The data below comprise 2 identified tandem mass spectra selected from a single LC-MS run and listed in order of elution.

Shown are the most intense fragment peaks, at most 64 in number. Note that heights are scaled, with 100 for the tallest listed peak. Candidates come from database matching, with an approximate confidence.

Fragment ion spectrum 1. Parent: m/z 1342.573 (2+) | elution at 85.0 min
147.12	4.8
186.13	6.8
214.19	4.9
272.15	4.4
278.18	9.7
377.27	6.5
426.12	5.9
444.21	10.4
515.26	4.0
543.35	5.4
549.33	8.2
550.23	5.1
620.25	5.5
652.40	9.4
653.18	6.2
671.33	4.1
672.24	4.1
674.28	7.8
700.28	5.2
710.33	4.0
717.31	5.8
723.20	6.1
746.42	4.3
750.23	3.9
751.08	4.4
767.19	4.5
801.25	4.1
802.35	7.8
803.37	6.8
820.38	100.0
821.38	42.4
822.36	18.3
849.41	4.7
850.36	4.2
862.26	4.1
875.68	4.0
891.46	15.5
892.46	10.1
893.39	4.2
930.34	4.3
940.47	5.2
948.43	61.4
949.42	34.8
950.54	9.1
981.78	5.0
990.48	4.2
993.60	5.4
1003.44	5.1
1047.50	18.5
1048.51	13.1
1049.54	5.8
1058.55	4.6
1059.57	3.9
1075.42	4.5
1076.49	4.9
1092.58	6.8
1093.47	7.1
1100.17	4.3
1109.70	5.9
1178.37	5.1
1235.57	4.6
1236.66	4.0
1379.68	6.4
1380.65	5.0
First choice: NVGSFDNNDENVGSGMVGAPACGDVMK
Match probability: 90%
Marked peaks:
820.38,y8
948.43,y10
821.38,y8 13C
949.42,y10 13C
1047.50,y11
891.46,y9
1048.51,y11 13C
892.46,y9 13C
278.18,y2
652.40,y6
549.33,y5
802.35,y8-H2O
1092.58,b10
186.13,a2
377.27,y3
1379.68,y15
717.31,b7-NH3
620.25,b6
1380.65,y15 13C
214.19,b2
147.12,y1
1235.57,y13
1075.42,b10-NH3
1236.66,y13 13C

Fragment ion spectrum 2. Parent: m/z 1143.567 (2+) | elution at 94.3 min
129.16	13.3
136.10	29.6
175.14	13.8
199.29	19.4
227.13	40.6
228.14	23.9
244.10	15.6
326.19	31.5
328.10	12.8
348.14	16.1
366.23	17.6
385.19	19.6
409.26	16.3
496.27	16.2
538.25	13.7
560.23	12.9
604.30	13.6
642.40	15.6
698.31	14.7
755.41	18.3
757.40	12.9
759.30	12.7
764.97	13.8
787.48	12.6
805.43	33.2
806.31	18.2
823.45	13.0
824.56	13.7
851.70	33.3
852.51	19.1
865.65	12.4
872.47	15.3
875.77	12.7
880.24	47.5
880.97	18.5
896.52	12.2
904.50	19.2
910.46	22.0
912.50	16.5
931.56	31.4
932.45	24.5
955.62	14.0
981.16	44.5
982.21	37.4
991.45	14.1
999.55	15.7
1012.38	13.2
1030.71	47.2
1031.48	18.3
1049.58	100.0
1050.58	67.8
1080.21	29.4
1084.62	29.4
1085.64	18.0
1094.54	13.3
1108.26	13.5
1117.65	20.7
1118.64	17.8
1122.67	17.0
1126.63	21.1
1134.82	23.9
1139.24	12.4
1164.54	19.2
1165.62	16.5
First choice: LLVVCGPCSIHDPETALEYAR
Match probability: 90%
Marked peaks:
1049.58,y9
1050.58,y9 13C
880.24,y16(2+)
1030.71,y19(2+)
981.16,y18(2+)
227.13,b2
851.70,y15(2+)
805.43,y7-H2O
326.19,b3
931.56,y17(2+)
136.10,imm(Y)
1134.82,precursor-H2O(2+)
199.29,a2
1164.54,y10
806.31,y7-H2O 13C
1122.67,b11
1165.62,y10 13C
409.26,y3
872.47,b9
175.14,y1
538.25,y4
823.45,y7
757.40,a8

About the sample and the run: Enzymatic digestion was performed using trypsin. Spectra from Orbitrap Fusion, fragmentation method HCD. Low-resolution MS/MS; allow 0.5 m/z on fragment masses.